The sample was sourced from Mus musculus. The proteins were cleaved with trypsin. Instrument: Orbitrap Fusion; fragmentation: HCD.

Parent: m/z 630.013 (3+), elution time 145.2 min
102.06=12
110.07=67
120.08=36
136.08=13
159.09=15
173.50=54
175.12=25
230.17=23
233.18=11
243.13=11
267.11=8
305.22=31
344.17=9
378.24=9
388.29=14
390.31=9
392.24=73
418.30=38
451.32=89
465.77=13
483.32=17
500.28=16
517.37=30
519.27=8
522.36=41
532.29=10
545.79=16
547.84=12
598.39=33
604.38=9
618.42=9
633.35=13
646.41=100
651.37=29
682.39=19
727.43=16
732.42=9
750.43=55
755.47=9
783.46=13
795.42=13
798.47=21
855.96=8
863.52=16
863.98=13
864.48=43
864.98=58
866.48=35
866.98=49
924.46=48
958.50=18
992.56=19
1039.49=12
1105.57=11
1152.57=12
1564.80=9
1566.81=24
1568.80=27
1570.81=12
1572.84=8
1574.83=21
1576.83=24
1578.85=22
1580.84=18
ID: [TMTpro]-LVEHFC[Carbamidomethyl]AEFK[TMTpro]
Conf.: 99%
Modifications: a TMTpro tag on the N-terminus, carbamidomethylation on C6 and a TMTpro tag on K10
Molecular formula: C75[13C]14H136N16[15N]4O22S
Calculated mass: 1887.0210 Da
Matched intensity: 40%
Bond coverage: 9 of 9
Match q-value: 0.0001
Protein match: Heat shock protein 105 kDa (Hsph1, Q61699)
Measured neutral mass: 1887.017 Da
Order taken from the database: none
Peaks accounted for: 102.06 imm. E; 110.07 imm. H; 120.08 imm. F; 305.22 whole tag; 390.31 a1; 392.24 b4^2+; 418.30 b1; 451.32 y1; 465.77 b5^2+; 517.37 b2; 545.79 b6^2+; 598.39 y2; 618.42 a3; 646.41 b3; 727.43 y3; 798.47 y4; 958.50 y5; 1105.57 y6
Probably mixed in: [TMTpro]-TASSVIELTC[Carbamidomethyl]AK[TMTpro], charge 3, m/z 630.03; its peaks: 522.36 y2; 651.37 b4; 682.39 y3; 750.43 b5; 863.52 b6; 992.56 b7